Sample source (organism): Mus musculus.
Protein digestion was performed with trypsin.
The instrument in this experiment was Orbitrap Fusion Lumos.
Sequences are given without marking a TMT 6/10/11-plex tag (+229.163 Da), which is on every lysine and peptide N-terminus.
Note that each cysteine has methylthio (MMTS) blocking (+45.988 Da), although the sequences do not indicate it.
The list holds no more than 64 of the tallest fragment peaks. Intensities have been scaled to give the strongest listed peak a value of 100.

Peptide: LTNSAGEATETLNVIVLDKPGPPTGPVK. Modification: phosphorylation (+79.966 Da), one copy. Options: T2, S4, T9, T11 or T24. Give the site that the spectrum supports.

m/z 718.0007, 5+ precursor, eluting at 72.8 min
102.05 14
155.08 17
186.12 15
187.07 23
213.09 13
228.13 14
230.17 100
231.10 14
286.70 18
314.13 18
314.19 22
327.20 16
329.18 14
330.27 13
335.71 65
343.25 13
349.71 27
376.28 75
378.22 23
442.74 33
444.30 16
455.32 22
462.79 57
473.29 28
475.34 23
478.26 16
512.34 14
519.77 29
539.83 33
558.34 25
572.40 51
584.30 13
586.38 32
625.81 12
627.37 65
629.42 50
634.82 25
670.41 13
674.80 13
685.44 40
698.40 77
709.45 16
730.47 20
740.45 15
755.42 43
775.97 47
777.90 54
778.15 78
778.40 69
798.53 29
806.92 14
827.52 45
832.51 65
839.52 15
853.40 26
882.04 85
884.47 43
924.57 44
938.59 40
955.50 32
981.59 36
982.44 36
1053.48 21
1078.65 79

Answer: S4 (LTNS(+79.97)AGEATETLNVIVLDKPGPPTGPVK). b2 at 444.30 and b3 at 558.34 can be explained by S4 but not by T2. b6 at 853.40, b7 at 982.44 and b8 at 1053.48 can be explained by S4 but not by T9. S4 fits b6 at 853.40, b7 at 982.44 and b8 at 1053.48; the alternative, T11, fails to.

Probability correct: 0.99
What each peak is: 102.05 (imm E) | 155.08 (internal PG) | 187.07 (internal GE) | 213.09 (internal TE-H2O) | 228.13 (internal LN) | 230.17 (tag ion) | 231.10 (internal TE) | 286.70 (y3++) | 327.20 (internal LNV) | 329.18 (internal TLN) | 343.25 (b1) | 376.28 (y1) | 444.30 (b2) | 455.32 (internal KP) | 462.79 (y7++) | 473.29 (internal DK) | 475.34 (y2) | 512.34 (internal KPG) | 539.83 (y9++) | 558.34 (b3) | 572.40 (y3) | 586.38 (internal LDK) | 627.37 (b4-H3PO4) | 629.42 (y4) | 685.44 (internal VLDK) | 698.40 (parent-H3PO4^5) | 709.45 (y10-H2O++) | 730.47 (y5) | 755.42 (b6-H3PO4) | 775.97 (y11++) | 827.52 (y6) | 832.51 (y12++) | 853.40 (b6) | 882.04 (y13++) | 884.47 (b7-H3PO4) | 924.57 (y7) | 938.59 (y14++) | 955.50 (b8-H3PO4) | 981.59 (y8) | 982.44 (b7) | 1053.48 (b8) | 1078.65 (y9)